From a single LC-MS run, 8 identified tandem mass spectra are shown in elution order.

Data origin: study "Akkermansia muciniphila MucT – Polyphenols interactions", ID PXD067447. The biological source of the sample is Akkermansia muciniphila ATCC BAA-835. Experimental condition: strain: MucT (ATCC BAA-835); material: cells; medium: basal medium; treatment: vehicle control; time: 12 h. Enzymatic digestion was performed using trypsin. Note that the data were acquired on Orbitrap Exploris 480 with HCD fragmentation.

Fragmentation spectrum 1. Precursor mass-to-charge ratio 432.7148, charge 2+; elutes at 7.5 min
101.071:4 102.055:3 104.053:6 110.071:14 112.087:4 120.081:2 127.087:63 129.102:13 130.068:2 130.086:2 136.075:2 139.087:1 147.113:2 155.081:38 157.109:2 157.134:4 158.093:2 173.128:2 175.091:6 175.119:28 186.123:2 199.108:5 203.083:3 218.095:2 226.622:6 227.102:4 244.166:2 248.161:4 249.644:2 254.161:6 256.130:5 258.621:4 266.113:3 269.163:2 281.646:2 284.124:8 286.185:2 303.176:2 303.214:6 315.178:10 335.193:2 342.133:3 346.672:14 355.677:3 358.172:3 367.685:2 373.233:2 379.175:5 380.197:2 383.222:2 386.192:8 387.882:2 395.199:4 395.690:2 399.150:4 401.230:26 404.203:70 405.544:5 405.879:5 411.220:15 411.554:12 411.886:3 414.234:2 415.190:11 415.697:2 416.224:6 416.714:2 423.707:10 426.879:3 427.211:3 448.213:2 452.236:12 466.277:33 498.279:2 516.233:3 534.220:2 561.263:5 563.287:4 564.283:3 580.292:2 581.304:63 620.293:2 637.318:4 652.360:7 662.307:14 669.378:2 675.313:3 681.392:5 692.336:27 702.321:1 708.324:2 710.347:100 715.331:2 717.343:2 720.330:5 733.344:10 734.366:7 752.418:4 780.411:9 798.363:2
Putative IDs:
1) GPEDYKR	high, 99%
Theoretical neutral mass: 863.4137 Da
Error: +1.5 ppm
Marked peaks: 102.055 (Imm-E) | 112.087 (Imm-R-NH3) | 127.087 (a2) | 136.075 (Imm-Y) | 155.081 (b2) | 157.109 (y1-H2O) | 158.093 (y1-NH3) | 175.119 (y1) | 199.108 (int(PE-CO)) | 227.102 (int(PE)) | 256.130 (a3) | 266.113 (b3-H2O) | 284.124 (b3) | 286.185 (y2-NH3) | 303.214 (y2) | 346.672 (y5-H2O^2+) | 355.677 (y5^2+) | 395.199 (y6-H2O^2+) | 395.690 (y6-NH3^2+) | 399.150 (b4) | 404.203 (y6^2+) | 423.707 (p-H2O^2+) | 466.277 (y3) | 564.283 (y4-NH3) | 581.304 (y4) | 692.336 (y5-H2O) | 710.347 (y5)
Another precursor seems to contribute: RPFPPGQHGM[Oxidation]R (3+), giving 254.161 (b2) | 379.175 (y3) | 401.230 (b3) | 498.279 (b4) | 516.233 (y4) | 652.360 (b6) | 780.411 (b7) | 798.363 (y7)

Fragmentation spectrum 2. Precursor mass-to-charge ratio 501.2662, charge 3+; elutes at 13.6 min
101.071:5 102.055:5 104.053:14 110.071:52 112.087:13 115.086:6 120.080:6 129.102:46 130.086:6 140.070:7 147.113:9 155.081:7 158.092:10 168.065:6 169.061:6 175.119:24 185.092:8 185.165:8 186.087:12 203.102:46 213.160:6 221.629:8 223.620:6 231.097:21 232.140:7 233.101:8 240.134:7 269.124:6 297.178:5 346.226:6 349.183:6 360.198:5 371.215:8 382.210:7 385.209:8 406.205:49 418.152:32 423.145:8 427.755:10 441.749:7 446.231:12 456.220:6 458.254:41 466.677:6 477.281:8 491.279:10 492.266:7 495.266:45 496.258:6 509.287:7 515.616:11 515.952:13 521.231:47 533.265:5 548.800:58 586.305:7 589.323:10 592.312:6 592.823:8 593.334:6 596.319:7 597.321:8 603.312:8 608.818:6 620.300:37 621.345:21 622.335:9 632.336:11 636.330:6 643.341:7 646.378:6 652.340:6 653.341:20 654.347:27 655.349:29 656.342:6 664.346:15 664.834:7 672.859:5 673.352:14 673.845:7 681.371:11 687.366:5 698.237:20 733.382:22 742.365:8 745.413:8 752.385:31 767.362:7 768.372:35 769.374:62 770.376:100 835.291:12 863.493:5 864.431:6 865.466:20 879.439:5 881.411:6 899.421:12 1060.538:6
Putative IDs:
1) ERRPVMLVDSSGR	fairly high, 90%
Theoretical neutral mass: 1500.7831 Da
Error: -4.2 ppm
Marked peaks: 102.055 (a1) | 104.053 (Imm-M) | 112.087 (Imm-R-NH3) | 158.092 (y1-NH3) | 175.119 (y1) | 221.629 (b3^2+) | 232.140 (y2) | 269.124 (b2-NH3) | 385.209 (b6^2+) | 406.205 (y4) | 441.749 (b7^2+) | 458.254 (y12^3+) | 491.279 (b8^2+) | 495.266 (p-H2O^3+) | 521.231 (y5) | 548.800 (b9^2+) | 592.312 (b10^2+) | 608.818 (y11^2+) | 620.300 (y6) | 621.345 (b5-NH3) | 655.349 (int(PVMLVD)) | 664.346 (b12^2+) | 733.382 (y7) | 752.385 (b6-NH3) | 864.431 (y8) | 865.466 (b7-NH3) | 1060.538 (y10)

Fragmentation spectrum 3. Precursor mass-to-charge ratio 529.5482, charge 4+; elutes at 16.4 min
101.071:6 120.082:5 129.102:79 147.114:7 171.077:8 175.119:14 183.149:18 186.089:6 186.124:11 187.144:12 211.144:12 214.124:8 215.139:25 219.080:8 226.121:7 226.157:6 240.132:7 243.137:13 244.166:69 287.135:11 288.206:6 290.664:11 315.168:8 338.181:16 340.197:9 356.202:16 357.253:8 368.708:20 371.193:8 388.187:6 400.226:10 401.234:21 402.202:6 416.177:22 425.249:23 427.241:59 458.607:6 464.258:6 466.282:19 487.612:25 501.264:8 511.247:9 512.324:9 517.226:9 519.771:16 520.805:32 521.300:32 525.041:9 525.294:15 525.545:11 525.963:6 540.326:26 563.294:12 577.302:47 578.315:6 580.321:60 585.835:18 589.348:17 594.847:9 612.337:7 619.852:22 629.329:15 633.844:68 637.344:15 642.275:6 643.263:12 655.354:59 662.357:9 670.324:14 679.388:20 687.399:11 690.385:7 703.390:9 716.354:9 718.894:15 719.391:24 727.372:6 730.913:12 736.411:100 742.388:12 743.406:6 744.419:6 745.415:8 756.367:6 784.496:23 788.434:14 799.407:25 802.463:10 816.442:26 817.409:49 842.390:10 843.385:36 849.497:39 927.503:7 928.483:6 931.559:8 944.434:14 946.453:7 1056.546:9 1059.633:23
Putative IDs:
1) RQAAIDSGKEPIIGVNKYR	high, 99%
Theoretical neutral mass: 2114.1596 Da
Error: +1.9 ppm
Marked peaks: 101.071 (Imm-Q) | 175.119 (y1) | 183.149 (int(PI-CO)) | 186.124 (int(GK)) | 211.144 (int(PI)) | 214.124 (b4^2+) | 290.664 (y4^2+) | 315.168 (int(GKE)) | 338.181 (y2) | 340.197 (y5^2+) | 356.202 (b3) | 368.708 (y6^2+) | 371.193 (int(AAID)) | 402.202 (int(SGKE)) | 425.249 (y7^2+) | 427.241 (b4) | 458.607 (y12^3+) | 464.258 (b9^2+) | 466.282 (y3) | 487.612 (y13^3+) | 519.771 (b10-H2O^2+) | 525.041 (p-H2O^4+) | 525.294 (p-NH3^4+) | 525.545 (p-NH3^4+ 13C) | 540.326 (b5) | 563.294 (y4-NH3) | 577.302 (b11^2+) | 580.321 (y4) | 585.835 (y10-H2O^2+) | 594.847 (y10^2+) | 633.844 (b12^2+) | 637.344 (b6-H2O) | 655.354 (b6) | 662.357 (y5-NH3) | 679.388 (y5) | 687.399 (y12^2+) | 690.385 (b13^2+) | 718.894 (b14^2+) | 719.391 (y6-NH3) | 730.913 (y13^2+) | 736.411 (y6) | 742.388 (b7) | 788.434 (y14^2+) | 799.407 (b8) | 816.442 (b16-H2O^2+) | 849.497 (y7) | 927.503 (b9) | 1056.546 (b10) | 1059.633 (y9)

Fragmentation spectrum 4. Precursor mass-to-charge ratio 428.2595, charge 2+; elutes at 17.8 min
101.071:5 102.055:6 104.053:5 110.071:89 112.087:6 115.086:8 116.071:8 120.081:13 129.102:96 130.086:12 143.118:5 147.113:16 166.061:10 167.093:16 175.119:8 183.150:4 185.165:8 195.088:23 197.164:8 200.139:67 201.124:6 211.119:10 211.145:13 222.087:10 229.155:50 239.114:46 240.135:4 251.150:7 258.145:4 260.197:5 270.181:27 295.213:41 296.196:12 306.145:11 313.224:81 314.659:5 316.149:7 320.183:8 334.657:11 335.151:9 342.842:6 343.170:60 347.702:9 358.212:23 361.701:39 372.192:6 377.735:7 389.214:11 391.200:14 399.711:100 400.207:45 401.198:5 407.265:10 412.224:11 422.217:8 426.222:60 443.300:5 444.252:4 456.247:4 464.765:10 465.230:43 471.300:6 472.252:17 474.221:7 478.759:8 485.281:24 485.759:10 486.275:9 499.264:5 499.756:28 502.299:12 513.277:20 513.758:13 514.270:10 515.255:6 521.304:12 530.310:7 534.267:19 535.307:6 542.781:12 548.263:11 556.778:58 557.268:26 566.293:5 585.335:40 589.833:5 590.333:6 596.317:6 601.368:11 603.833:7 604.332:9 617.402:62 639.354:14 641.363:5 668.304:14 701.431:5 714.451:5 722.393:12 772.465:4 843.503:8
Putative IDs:
1) THPLFLK	high, 99%
Theoretical neutral mass: 854.5014 Da
Error: +3.5 ppm
Marked peaks: 110.071 (Imm-H) | 120.081 (Imm-F) | 129.102 (y1-H2O) | 130.086 (y1-NH3) | 147.113 (y1) | 211.119 (a2) | 239.114 (b2) | 260.197 (y2) | 377.735 (y6^2+) | 407.265 (y3) | 596.317 (b5) | 617.402 (y5)
Another precursor seems to contribute: RVSELHEFNPMLGHRGCR (5+), giving 175.119 (y1) | 335.151 (y3) | 472.252 (b4) | 585.335 (b5) | 722.393 (b6)

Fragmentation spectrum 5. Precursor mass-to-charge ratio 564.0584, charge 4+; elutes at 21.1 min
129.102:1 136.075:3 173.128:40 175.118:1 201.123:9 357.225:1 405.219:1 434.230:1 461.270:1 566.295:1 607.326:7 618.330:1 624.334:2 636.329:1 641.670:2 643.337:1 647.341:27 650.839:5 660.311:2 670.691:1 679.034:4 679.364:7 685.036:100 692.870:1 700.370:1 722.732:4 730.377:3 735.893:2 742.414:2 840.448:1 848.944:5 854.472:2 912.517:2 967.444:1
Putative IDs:
1) SLLSRPEAVSPHREFLASTR	high, 99%
Theoretical neutral mass: 2252.2026 Da
Error: +0.9 ppm
Marked peaks: 173.128 (a2) | 175.118 (y1) | 201.123 (b2) | 357.225 (int(LSR)) | 405.219 (y10^3+) | 434.230 (y4) | 566.295 (y15^3+) | 607.326 (y10^2+) | 618.330 (y16^3+) | 647.341 (y17^3+) | 650.839 (y11^2+) | 685.036 (y18^3+) | 700.370 (y12^2+) | 722.732 (y19^3+) | 735.893 (y13^2+) | 848.944 (y15^2+) | 854.472 (b8)

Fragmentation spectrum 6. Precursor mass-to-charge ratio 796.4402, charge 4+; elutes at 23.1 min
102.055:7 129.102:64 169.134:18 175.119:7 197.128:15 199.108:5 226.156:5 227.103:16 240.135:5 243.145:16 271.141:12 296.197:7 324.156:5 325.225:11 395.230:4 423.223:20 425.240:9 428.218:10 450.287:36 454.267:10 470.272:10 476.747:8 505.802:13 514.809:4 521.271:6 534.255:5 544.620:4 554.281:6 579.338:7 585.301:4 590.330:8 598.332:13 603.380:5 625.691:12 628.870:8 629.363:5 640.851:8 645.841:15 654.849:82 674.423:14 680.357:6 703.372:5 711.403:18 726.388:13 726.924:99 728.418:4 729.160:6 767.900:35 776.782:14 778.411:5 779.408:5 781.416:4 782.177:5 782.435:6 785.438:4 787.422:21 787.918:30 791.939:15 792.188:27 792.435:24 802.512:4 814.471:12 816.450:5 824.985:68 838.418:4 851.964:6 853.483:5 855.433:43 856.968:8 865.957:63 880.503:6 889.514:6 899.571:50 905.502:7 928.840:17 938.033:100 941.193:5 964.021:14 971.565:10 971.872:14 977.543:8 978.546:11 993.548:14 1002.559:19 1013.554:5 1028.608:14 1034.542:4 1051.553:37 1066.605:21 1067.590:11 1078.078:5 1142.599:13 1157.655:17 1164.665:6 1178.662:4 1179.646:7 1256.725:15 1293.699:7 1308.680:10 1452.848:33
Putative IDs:
1) GGGVKAQQEPVKEPEPVPVVEEPKATLITR	high, 99%
Theoretical neutral mass: 3181.7347 Da
Error: -0.9 ppm
Marked peaks: 102.055 (Imm-E) | 169.134 (int(PV-CO)) | 175.119 (y1) | 197.128 (int(PV)) | 199.108 (int(EP-CO)) | 226.156 (int(PK)) | 227.103 (int(EP)) | 243.145 (a4) | 271.141 (b4) | 296.197 (int(VPV)) | 324.156 (int(PEP)) | 325.225 (int(PVK)) | 423.223 (int(PEPV)) | 425.240 (int(PVVE)) | 428.218 (b9^2+) | 450.287 (y8^2+) | 454.267 (int(EPVK)) | 470.272 (b6) | 476.747 (b10^2+) | 505.802 (y9-H2O^2+) | 514.809 (y9^2+) | 544.620 (b16^3+) | 554.281 (int(PVVEE)) | 579.338 (y10^2+) | 590.330 (b12^2+) | 598.332 (b7) | 603.380 (y5) | 625.691 (y17^3+) | 628.870 (y11^2+) | 645.841 (b13-H2O^2+) | 654.849 (b13^2+) | 674.423 (y6) | 680.357 (int(PVKEPE)) | 703.372 (b14^2+) | 711.403 (y19^3+) | 726.388 (b8) | 726.924 (y13^2+) | 767.900 (b15^2+) | 776.782 (y21^3+) | 791.939 (p-H2O^4+) | 792.188 (p-NH3^4+) | 792.435 (p-NH3^4+ 13C) | 802.512 (y7) | 824.985 (y15^2+) | 838.418 (b9-NH3) | 855.433 (b9) | 865.957 (b17^2+) | 880.503 (y16-H2O^2+) | 889.514 (y16^2+) | 899.571 (y8) | 928.840 (y25^3+) | 938.033 (y17^2+) | 964.021 (b19^2+) | 993.548 (y18-H2O^2+) | 1002.559 (y18^2+) | 1013.554 (b20^2+) | 1028.608 (y9) | 1034.542 (b11-NH3) | 1051.553 (b11) | 1066.605 (y19^2+) | 1078.078 (b21^2+) | 1142.599 (b22^2+) | 1157.655 (y10) | 1164.665 (y21^2+) | 1179.646 (b12) | 1256.725 (y11) | 1308.680 (b13) | 1452.848 (y13)

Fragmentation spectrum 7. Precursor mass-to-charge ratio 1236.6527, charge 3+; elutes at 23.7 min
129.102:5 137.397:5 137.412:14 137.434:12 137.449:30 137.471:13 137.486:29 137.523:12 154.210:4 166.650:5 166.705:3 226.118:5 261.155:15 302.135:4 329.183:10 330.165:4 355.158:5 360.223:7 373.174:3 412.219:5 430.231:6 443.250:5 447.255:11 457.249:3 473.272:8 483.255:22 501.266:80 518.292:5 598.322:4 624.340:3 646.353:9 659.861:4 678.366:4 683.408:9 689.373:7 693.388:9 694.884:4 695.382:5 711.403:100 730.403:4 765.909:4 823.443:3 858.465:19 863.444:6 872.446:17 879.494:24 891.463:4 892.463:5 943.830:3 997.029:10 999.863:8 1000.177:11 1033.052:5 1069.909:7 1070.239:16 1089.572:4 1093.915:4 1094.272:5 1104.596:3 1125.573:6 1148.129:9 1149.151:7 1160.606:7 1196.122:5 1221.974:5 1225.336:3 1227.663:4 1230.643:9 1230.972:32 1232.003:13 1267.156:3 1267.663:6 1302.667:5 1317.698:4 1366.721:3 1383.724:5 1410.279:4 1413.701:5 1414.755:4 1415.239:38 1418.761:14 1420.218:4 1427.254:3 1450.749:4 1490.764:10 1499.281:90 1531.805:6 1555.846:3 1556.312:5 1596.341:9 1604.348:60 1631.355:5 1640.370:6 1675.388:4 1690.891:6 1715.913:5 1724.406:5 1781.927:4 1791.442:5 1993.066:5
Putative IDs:
1) KAETAPIPAPQAAAAAANAPVAGVRPGAGTSAPEQASVNK	high, 99%
Theoretical neutral mass: 3706.9391 Da
Error: -0.8 ppm
Marked peaks: 129.102 (y1-H2O) | 226.118 (int(PQ)) | 261.155 (y2) | 302.135 (int(AET)) | 329.183 (b3) | 360.223 (y3) | 373.174 (int(AETA)) | 412.219 (b4-H2O) | 430.231 (b4) | 447.255 (y4) | 473.272 (a5) | 483.255 (b5-H2O) | 501.266 (b5) | 518.292 (y5) | 598.322 (b6) | 646.353 (y6) | 683.408 (a7) | 693.388 (b7-H2O) | 694.884 (b15^2+) | 695.382 (b15^2+ 13C) | 711.403 (b7) | 730.403 (b16^2+) | 765.909 (b17^2+) | 858.465 (b19^2+) | 863.444 (y18^2+) | 872.446 (y8) | 879.494 (b9) | 997.029 (y21^2+) | 1089.572 (y23^2+) | 1104.596 (b11) | 1148.129 (b25^2+) | 1160.606 (y25^2+) | 1196.122 (y26^2+) | 1230.643 (p-H2O^3+) | 1230.972 (p-NH3^3+) | 1267.156 (y28^2+) | 1267.663 (y28^2+ 13C) | 1302.667 (y29^2+) | 1317.698 (b14) | 1366.721 (y30^2+) | 1413.701 (y15) | 1415.239 (y31^2+) | 1418.761 (b32^2+) | 1450.749 (y32^2+) | 1490.764 (y33-NH3^2+) | 1499.281 (y33^2+) | 1531.805 (b34^2+) | 1555.846 (y34^2+) | 1604.348 (y35^2+) | 1631.355 (b36^2+) | 1715.913 (b19) | 1724.406 (b38^2+) | 1781.927 (y39-NH3^2+) | 1993.066 (y21)

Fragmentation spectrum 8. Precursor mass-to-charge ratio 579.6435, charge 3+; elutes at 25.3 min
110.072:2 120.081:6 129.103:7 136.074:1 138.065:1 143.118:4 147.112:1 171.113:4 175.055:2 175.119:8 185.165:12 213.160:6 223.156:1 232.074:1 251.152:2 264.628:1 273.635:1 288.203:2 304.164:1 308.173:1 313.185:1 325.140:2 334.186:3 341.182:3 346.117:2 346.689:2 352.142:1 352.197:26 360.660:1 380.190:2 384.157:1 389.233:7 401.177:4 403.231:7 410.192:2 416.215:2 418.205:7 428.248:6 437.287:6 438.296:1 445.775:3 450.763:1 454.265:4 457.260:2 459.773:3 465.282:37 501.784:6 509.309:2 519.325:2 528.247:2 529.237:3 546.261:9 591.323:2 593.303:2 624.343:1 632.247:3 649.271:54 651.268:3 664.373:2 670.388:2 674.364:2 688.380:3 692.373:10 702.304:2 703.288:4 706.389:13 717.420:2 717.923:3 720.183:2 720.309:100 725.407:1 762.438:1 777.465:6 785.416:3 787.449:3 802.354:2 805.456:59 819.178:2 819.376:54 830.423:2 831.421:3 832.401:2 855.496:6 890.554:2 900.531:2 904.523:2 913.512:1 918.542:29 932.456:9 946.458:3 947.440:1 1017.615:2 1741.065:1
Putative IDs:
1) ITHIPSGVIVACQNER	high, 99%
Theoretical neutral mass: 1735.9039 Da
Error: +2.7 ppm
Marked peaks: 110.072 (Imm-H) | 143.118 (int(VA-CO)) | 171.113 (int(VA)) | 175.055 (int(AC)) | 175.119 (y1) | 185.165 (int(VI-CO)) | 213.160 (int(VI)) | 223.156 (int(HI-CO)) | 232.074 (int(CQ)) | 251.152 (int(HI)) | 264.628 (y4-H2O^2+) | 273.635 (y4^2+) | 304.164 (y2) | 325.140 (y5^2+) | 334.186 (b3-H2O) | 341.182 (int(PSGV)) | 346.117 (int(CQN)) | 352.142 (y6-NH3^2+) | 352.197 (b3) | 360.660 (y6^2+) | 401.177 (y3-NH3) | 403.231 (b8^2+) | 410.192 (y7^2+) | 418.205 (y3) | 437.287 (a4) | 450.763 (b9-H2O^2+) | 454.265 (int(PSGVI)) | 459.773 (b9^2+) | 465.282 (b4) | 509.309 (b10^2+) | 528.247 (y4-H2O) | 529.237 (y4-NH3) | 546.261 (y4) | 632.247 (y5-NH3) | 649.271 (y5) | 688.380 (b7-H2O) | 702.304 (y6-H2O) | 703.288 (y6-NH3) | 706.389 (b7) | 720.309 (y6) | 777.465 (a8) | 787.449 (b8-H2O) | 802.354 (y7-NH3) | 805.456 (b8) | 819.376 (y7) | 900.531 (b9-H2O) | 918.542 (b9) | 932.456 (y8) | 1017.615 (b10)